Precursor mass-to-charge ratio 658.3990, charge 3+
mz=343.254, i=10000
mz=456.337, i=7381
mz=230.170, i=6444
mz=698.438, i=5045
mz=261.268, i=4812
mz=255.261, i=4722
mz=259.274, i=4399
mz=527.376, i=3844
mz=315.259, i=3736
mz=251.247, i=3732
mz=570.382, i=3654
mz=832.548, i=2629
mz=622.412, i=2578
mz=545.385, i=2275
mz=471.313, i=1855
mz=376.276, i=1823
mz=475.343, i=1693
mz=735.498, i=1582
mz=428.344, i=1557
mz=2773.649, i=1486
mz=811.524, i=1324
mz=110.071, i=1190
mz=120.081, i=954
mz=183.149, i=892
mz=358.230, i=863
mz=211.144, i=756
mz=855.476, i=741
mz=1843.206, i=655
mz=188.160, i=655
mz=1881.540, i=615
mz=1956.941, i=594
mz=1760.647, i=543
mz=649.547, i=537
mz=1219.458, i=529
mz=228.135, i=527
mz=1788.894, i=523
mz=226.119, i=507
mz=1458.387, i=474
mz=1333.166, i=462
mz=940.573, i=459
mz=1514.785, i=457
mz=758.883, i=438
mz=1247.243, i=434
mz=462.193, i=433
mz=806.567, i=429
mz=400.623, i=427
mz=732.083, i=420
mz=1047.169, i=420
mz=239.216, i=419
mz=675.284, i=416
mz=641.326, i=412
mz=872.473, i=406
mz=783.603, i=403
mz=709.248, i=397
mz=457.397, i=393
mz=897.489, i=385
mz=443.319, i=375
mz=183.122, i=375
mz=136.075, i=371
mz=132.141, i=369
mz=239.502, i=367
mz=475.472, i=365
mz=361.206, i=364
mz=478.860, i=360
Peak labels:
m/z 376.276: y1+
m/z 475.343: y2+
m/z 622.412: y3+
m/z 735.498: y4+
m/z 832.548: y5+
m/z 358.230: b1+
m/z 471.313: b2+
m/z 570.382: b3+
m/z 698.438: b4+
m/z 811.524: b5+
m/z 443.319: a2+
m/z 120.081: immonium F
m/z 230.170: intact tag
Ranked matches:
1) (+229.16)-QIVQINESPLFVK(+229.16), probability 99%
Modified residues: a TMT 6/10/11-plex tag on the N-terminus and a TMT 6/10/11-plex tag on K13
Formula: C86[13C]8H155N19[15N]2O24
Matched intensity: 31%
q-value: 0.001
From protein: COP9 signalosome complex subunit 6 (MGAL_10B013693, A0A8B6CPB5)
Observed mass: 1972.175 Da

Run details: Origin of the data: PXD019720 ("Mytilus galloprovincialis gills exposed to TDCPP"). Sample species: Mytilus galloprovincialis. For digestion, trypsin was used. Data acquired on LTQ Orbitrap Elite.